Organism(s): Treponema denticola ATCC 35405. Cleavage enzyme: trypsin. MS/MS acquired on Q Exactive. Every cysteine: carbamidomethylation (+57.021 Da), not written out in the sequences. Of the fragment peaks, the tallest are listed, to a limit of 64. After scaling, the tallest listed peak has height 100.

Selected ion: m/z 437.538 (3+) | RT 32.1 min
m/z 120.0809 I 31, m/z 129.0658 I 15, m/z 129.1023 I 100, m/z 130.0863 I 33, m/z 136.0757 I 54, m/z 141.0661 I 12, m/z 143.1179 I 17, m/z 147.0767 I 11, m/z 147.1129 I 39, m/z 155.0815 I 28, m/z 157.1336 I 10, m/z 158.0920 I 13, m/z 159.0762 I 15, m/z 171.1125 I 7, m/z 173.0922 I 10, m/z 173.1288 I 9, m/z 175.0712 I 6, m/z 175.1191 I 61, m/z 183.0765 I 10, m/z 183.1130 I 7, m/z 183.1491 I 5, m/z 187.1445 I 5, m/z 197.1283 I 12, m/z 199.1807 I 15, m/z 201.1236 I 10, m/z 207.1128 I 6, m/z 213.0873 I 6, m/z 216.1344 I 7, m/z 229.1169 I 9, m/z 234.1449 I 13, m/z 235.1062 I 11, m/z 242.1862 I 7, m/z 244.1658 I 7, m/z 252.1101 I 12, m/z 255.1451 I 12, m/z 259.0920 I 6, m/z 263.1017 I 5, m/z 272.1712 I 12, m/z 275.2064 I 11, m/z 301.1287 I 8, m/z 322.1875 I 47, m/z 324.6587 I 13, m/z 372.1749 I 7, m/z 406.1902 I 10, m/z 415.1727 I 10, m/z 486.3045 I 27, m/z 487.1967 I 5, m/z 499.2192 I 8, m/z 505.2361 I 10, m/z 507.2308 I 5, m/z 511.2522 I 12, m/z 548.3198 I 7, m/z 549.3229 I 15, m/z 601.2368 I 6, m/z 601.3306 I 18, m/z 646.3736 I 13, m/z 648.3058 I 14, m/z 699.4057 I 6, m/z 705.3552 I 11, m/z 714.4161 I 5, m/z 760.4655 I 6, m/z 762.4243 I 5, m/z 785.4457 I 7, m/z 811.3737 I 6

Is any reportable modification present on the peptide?
The answer is no.

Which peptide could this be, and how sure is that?
EALDAYHNYSK
Match probability: 99%

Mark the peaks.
{"y1": 147.1129, "y2": 234.1449, "y4": 511.2522, "y5": 648.3058, "y5++": 324.6587, "y6": 811.3737, "y6++": 406.1902, "y8++": 499.2192, "y1-H2O": 129.1023, "y1-NH3": 130.0863, "y2-H2O": 216.1344, "b2-H2O": 183.0765, "a2": 173.0922, "int YHN": 415.1727, "int DAYH": 487.1967, "imm(Y)": 136.0757}

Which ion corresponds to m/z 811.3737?
Peak m/z 811.3737 -> y6: the last 6 residues (YHNYSK), charge 1+.

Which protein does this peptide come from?
Phosphohexose mutase family protein (TDE_0864, Q73PD5), residues 195 to 205.

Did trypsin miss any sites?
The peptide contains none.

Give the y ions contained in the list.
y1, y2, y4, y5, y6 and y8.